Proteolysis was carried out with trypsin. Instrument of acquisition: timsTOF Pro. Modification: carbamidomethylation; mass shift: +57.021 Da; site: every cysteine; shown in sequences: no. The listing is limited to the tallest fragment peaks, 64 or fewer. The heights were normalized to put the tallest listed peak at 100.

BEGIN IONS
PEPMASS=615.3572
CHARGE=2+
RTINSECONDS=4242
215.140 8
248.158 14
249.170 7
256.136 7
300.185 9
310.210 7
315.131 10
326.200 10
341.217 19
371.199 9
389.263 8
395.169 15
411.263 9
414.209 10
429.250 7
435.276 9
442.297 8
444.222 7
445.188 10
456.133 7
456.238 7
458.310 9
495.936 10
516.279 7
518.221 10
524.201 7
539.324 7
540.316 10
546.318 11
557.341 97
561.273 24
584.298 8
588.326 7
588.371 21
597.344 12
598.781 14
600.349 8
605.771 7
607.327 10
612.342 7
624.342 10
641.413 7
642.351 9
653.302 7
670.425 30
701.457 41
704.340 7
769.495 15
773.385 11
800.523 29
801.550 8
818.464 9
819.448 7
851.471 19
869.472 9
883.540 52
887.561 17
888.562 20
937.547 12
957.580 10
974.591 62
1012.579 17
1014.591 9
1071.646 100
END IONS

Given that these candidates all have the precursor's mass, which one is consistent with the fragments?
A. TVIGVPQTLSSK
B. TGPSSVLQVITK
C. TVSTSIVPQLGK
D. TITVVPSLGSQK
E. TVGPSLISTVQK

The answer is B.

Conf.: near certain, 99%
What each peak is:
* 248.158 = y2
* 341.217 = internal VLQ
* 435.276 = y8-H2O(2+)
* 442.297 = y4-H2O
* 588.371 = y5
* 624.342 = b7-H2O
* 642.351 = b7
* 701.457 = y6
* 800.523 = y7
* 851.471 = b9-H2O
* 869.472 = b9
* 887.561 = y8
* 957.580 = y9-NH3
* 974.591 = y9
* 1071.646 = y10